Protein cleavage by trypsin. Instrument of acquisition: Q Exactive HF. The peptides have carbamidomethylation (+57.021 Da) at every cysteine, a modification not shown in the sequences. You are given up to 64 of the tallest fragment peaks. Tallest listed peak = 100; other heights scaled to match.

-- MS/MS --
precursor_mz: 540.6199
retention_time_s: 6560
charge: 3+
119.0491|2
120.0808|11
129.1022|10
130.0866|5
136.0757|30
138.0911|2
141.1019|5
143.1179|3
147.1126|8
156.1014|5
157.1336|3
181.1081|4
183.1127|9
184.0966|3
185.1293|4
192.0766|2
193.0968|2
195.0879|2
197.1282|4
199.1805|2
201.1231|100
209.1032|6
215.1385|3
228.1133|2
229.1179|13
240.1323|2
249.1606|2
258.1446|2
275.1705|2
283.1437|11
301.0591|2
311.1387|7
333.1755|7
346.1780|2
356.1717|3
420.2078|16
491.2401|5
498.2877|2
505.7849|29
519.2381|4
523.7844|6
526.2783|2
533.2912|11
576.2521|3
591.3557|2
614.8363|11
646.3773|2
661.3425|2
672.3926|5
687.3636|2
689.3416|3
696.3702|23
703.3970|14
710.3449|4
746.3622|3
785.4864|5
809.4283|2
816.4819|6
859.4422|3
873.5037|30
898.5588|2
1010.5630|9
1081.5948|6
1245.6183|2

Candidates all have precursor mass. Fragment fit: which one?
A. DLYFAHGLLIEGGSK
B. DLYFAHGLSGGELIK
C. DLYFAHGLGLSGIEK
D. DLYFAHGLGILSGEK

Choice D (DLYFAHGLGILSGEK). Ion matches (b and y): 10 for A, 10 for B, 12 for C and 14 for D.

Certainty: near certain, 99%
Annotated peaks: immonium F (120.08), y1-H2O (129.10), y1-NH3 (130.09), immonium Y (136.08), y1 (147.11), internal AH-CO (181.11), internal HG (195.09), a2 (201.12), internal AH (209.10), b2 (229.12), y2-H2O (258.14), internal YF-CO (283.14), internal YF (311.14), y3 (333.18), internal FAH (356.17), y4 (420.21), y10++ (505.78), internal YFAH (519.24), y5 (533.29), y12++ (614.84), y6 (646.38), y13-H2O++ (687.36), y13++ (696.37), y7 (703.40), y8 (816.48), y9 (873.50), y10 (1010.56), y11 (1081.59)